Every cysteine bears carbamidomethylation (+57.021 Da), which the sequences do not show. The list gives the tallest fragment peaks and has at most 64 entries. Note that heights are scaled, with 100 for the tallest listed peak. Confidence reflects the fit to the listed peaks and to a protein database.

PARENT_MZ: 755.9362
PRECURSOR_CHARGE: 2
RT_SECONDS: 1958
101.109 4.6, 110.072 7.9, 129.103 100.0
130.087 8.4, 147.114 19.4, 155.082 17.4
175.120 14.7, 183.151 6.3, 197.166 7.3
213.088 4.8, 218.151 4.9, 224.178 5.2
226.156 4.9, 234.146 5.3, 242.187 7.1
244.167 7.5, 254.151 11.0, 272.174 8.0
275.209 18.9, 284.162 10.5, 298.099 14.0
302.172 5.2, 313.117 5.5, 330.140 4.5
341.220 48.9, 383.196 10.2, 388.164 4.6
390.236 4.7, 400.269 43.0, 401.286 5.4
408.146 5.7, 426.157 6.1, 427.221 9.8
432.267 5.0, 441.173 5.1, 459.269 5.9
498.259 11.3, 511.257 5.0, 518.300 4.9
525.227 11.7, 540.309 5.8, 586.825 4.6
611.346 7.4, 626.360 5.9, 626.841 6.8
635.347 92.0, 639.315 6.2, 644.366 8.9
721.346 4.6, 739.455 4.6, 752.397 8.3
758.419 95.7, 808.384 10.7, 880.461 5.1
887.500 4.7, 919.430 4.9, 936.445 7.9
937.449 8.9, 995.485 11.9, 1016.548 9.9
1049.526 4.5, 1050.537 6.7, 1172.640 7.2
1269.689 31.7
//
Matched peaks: a1 (101.109), y1-H2O (129.103), y1-NH3 (130.087), y1 (147.114), b2-H2O (224.178), b2 (242.187), int PGV (254.151), y2 (275.209), int PGVE (383.196), y3 (390.236), int PGVEQ (511.257), y4 (518.300), y10^2 (586.825), y11-NH3^2 (626.841), y11^2 (635.347), int PGVEQQ (639.315), y7 (887.500), y8 (1016.548), y10 (1172.640), y11 (1269.689)
ID: KIPGVEQQIQDKK
ID confidence: 99%
Elemental formula: C66H115N19O21
Monoisotopic mass: 1509.8515 Da
Taxon: Candida albicans
Residues whose order the peaks leave open: K1-I2, G4-V5, Q7-I9

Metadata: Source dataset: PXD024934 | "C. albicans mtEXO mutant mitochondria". Taxonomy: Candida albicans. Sample details: material: isolated mitochondria; extract: FASP trypsin digest. enzyme=trypsin. For these measurements the instrument was LTQ Orbitrap Elite and fragmentation was done by HCD.